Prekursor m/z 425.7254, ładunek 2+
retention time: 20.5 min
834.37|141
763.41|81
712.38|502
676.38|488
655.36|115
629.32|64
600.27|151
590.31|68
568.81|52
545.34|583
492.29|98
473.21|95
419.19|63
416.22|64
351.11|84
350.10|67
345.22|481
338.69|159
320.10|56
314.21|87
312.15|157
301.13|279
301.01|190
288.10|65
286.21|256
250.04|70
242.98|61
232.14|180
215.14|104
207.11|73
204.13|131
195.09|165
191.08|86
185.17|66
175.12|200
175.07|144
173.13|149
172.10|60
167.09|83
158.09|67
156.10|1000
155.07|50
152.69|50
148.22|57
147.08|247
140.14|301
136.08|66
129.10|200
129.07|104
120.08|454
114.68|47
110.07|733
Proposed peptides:
* SSMK[Lactyl]IGR, probability 0.90
Modified residues: lactylation on K4
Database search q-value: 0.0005
Protein: 40S ribosomal protein S14a (LOC113211970, A0A6J1T6P7)
Order taken from the database: none
Fragment matches: y1 175.12, y2 232.14, y3 345.22, y4 545.34, y5 676.38, y5++ 338.69, y6 763.41, b2 175.07, y1-NH3 158.09, b3-H2O 288.10, a2 147.08

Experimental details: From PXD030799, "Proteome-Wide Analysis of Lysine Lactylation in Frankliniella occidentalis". Organism(s): Frankliniella sp. BIOUG14947-G11. Conditions of this sample: material: whole insect; extract: anti-lactyllysine immunoaffinity enrichment. The digesting enzyme was trypsin. Fragmentation: HCD; instrument: Q Exactive HF.